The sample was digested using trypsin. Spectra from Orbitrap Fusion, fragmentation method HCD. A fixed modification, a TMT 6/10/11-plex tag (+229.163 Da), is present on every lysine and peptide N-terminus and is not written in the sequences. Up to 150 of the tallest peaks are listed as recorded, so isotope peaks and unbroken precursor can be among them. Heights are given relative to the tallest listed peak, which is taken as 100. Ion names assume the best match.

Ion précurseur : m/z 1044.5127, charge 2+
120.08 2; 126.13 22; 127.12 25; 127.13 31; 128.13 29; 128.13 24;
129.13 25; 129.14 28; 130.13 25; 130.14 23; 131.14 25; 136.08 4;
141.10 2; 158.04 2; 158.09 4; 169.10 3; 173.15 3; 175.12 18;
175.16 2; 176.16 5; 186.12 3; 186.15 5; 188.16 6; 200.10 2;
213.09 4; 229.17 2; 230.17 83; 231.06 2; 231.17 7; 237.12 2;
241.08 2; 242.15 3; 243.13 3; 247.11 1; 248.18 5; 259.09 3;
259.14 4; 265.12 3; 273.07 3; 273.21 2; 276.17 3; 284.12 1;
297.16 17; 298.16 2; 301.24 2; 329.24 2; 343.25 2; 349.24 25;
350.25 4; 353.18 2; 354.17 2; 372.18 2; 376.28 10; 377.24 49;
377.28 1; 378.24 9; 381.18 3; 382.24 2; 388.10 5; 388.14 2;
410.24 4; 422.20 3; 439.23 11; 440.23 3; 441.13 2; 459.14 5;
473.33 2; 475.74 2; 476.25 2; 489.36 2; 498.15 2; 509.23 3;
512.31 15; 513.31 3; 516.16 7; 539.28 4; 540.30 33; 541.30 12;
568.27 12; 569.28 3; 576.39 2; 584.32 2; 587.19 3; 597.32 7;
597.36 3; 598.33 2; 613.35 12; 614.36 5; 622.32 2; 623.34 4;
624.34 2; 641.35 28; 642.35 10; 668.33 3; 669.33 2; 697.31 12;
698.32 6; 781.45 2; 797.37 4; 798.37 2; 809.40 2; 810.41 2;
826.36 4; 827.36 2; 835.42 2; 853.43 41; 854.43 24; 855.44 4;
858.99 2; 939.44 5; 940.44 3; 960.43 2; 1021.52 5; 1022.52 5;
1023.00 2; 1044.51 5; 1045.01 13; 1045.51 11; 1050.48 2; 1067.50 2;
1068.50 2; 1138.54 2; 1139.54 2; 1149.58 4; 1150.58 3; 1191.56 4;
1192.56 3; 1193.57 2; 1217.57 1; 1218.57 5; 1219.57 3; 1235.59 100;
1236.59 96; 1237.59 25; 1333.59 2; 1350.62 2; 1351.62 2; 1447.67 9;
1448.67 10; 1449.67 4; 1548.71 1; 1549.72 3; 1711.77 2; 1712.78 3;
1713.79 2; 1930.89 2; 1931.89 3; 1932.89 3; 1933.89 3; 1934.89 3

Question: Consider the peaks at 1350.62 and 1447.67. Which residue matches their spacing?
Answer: A difference of 97.05 is observed; it matches proline (P), residue mass 97.05.

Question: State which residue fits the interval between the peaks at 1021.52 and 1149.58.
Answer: Between the peaks lies a gap of 128.06, matching glutamine (Q), for which the residue mass is 128.06.

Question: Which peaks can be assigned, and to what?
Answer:
ion	m/z
y1 +R	175.12
y2 +T	276.17
y3 +Y	439.23
y4 +E	568.27
y5 +E	697.31
y6 +E	826.36
y7 +L	939.44
y8 +Q	1067.50
y9 +A	1138.54
y10 +P	1235.59
y11 +D	1350.62
y12 +P	1447.67
y13 +T	1548.71
y14 +Y	1711.77
b1 +F	377.24
b2 +Y	540.30
b3 +T	641.35
b5 +PD	853.43
b7 +PA	1021.52
b8 +Q	1149.58
y1-NH3	158.09
y2-NH3	259.14
y3-NH3	422.20
y8-NH3	1050.48
y10-H2O	1217.57
y10-NH3	1218.57
y11-NH3	1333.59
b3-H2O	623.34
b5-H2O	835.42
a1	349.24
a2	512.31
a3	613.35
p++	1044.51
PA-CO internal	141.10
PA internal	169.10
AQ internal	200.10
PD internal	213.09
YT-CO internal	237.12
EE-H2O internal	241.08
QL internal	242.15
LE internal	243.13
YT-H2O internal	247.11
EE internal	259.09
YT internal	265.12
DPA internal	284.12
PAQ internal	297.16
LEE-H2O internal	354.17
LEE internal	372.18
PDPA internal	381.18
EEE internal	388.14
PAQL internal	410.24
PDPAQ internal	509.23
PAQLE internal	539.28
PDPAQL internal	622.32
PAQLEE internal	668.33
immonium F	120.08
immonium Y	136.08
whole tag	230.17
tag reporter	126.13
tag reporter	127.12
tag reporter	127.13
tag reporter	128.13
tag reporter	128.13
tag reporter	129.13
tag reporter	129.14
tag reporter	130.13
tag reporter	130.14
tag reporter	131.14
whole tag 13C	231.17
PAQ internal 13C	298.16
a1 13C	350.25
b1 13C	378.24
y3 13C	440.23
a2 13C	513.31
b2 13C	541.30
y4 13C	569.28
a3 13C	614.36
b3-H2O 13C	624.34
b3 13C	642.35
PAQLEE internal 13C	669.33
y5 13C	698.32
y6 13C	827.36
b5 13C	854.43
b5 13C2	855.44
y7 13C	940.44
b7 13C	1022.52
p++ 13C	1045.01
p++ 13C2	1045.51
y8 13C	1068.50
y9 13C	1139.54
b8 13C	1150.58
y10-NH3 13C	1219.57
y10 13C	1236.59
y10 13C2	1237.59
y11 13C	1351.62
y12 13C	1448.67
y12 13C2	1449.67
y14 13C	1712.78
y14 13C2	1713.79

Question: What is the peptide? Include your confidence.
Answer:
#1 FYTPDPAQLEEEYTR, 99%

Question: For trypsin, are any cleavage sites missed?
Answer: No.

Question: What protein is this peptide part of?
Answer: Moesin/ezrin/radixin homolog 1 (Cdep, A8JQT5), residues 150 to 164.

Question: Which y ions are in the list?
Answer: y1, y2, y3, y4, y5, y6, y7, y8, y9, y10, y11, y12, y13 and y14.

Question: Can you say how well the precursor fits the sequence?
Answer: Calculated m/z: 1044.5098; error: +2.8 ppm.